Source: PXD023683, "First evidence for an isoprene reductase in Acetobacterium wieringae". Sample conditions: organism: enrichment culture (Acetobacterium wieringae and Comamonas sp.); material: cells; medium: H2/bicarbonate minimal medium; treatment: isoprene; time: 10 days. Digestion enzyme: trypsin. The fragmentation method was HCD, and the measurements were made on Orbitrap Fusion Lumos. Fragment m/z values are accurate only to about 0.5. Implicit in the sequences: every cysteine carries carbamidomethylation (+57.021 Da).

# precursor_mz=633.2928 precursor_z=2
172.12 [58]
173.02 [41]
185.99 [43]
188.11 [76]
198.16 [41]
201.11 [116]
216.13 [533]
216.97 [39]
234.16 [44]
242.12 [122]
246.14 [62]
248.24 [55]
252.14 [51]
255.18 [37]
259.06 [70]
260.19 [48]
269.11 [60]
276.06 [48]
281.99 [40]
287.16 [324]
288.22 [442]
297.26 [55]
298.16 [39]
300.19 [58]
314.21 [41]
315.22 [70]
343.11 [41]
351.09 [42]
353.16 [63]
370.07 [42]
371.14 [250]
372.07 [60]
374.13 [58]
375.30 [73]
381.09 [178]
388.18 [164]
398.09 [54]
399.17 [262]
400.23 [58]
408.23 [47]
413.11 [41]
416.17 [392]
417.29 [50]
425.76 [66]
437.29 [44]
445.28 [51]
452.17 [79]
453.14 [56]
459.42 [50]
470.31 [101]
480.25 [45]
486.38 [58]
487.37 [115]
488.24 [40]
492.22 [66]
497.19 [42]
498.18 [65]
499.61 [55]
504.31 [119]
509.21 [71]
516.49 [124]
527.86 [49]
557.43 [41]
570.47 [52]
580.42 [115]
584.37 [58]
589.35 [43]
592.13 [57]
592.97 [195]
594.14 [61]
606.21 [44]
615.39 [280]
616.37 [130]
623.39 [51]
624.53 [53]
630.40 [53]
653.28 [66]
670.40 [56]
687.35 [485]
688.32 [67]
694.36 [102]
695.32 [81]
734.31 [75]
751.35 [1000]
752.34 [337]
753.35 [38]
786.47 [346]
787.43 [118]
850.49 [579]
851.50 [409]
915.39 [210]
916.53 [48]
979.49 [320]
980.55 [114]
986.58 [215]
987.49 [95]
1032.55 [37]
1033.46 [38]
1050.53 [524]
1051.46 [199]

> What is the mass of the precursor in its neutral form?
Applying (m/z − 1.00728) × 2 yields 1264.571 Da.

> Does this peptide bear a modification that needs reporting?
Modified: yes (oxidation on M10).

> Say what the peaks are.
[(234.16, "y2"), (381.09, "y3"), (509.21, "y4"), (580.42, "y5"), (694.36, "y6"), (751.35, "y7"), (850.49, "y8"), (979.49, "y9"), (1050.53, "y10"), (216.13, "b2"), (287.16, "b3"), (416.17, "b4"), (492.22, "y4-NH3"), (734.31, "y7-NH3"), (1033.46, "y10-NH3"), (198.16, "b2-H2O"), (269.11, "b3-H2O"), (399.17, "b4-NH3"), (497.19, "b5-H2O"), (498.18, "b5-NH3"), (188.11, "a2"), (388.18, "a4"), (487.37, "a5"), (400.23, "b4-NH3 13C"), (417.29, "b4 13C"), (752.34, "y7 13C"), (851.50, "y8 13C"), (980.55, "y9 13C"), (1051.46, "y10 13C")]

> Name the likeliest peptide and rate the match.
TNAEVGNAQM[Oxidation]SK, 0.98

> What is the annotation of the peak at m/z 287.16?
Peak at m/z 287.16, assigned b3: the first 3 residues (TNA), charge 1+.

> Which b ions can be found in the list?
b2, b3 and b4.

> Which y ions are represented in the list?
y2, y3, y4, y5, y6, y7, y8, y9 and y10.

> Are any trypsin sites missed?
No missed cleavages.